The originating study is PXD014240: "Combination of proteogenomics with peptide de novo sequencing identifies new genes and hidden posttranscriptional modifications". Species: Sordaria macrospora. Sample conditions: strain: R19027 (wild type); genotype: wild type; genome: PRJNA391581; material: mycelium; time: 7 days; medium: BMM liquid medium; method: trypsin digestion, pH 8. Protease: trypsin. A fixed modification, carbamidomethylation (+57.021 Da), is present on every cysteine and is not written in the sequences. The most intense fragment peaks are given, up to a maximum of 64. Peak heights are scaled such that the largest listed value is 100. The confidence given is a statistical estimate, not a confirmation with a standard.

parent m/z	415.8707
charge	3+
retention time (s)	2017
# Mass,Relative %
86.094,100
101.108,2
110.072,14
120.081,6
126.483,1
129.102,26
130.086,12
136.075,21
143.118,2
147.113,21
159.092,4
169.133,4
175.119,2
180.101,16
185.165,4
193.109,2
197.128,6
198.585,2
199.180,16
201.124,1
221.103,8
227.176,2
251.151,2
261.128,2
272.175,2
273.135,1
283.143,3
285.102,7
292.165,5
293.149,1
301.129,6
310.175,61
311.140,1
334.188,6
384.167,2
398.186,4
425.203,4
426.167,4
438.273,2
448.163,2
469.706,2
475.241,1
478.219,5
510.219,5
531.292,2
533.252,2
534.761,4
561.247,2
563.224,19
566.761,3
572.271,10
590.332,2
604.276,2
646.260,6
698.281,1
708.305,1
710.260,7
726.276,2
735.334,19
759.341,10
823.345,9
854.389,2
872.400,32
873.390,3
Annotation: {"147.113": "y1", "310.175": "y2", "425.203": "y3", "572.271": "y4", "735.334": "y5", "872.400": "y6", "510.219": "y7(2+)", "566.761": "y8(2+)", "227.176": "b2", "129.102": "y1-H2O", "130.086": "y1-NH3", "292.165": "y2-H2O", "293.149": "y2-NH3", "854.389": "y6-H2O", "478.219": "y7-CH4SO(2+)", "534.761": "y8-CH4SO(2+)", "199.180": "a2", "261.128": "internal-LM(ox)", "273.135": "internal-HY-CO", "283.143": "internal-YF-CO", "285.102": "internal-M(ox)H", "301.129": "internal-HY", "311.140": "internal-YF", "398.186": "internal-LM(ox)H", "426.167": "internal-YFD", "448.163": "internal-M(ox)HY", "561.247": "internal-LM(ox)HY", "563.224": "internal-HYFD", "86.094": "immonium L/I", "101.108": "immonium K", "110.072": "immonium H", "120.081": "immonium F", "136.075": "immonium Y"}
ID: ILM(ox)HYFDYK (0.99)
Molecular formula: C60H84N12O15S
Source protein: cysteine--tRNA ligase (SMACR_03362, A0A8S8ZV43)
Protein's organism: Sordaria macrospora
Order taken from the database: none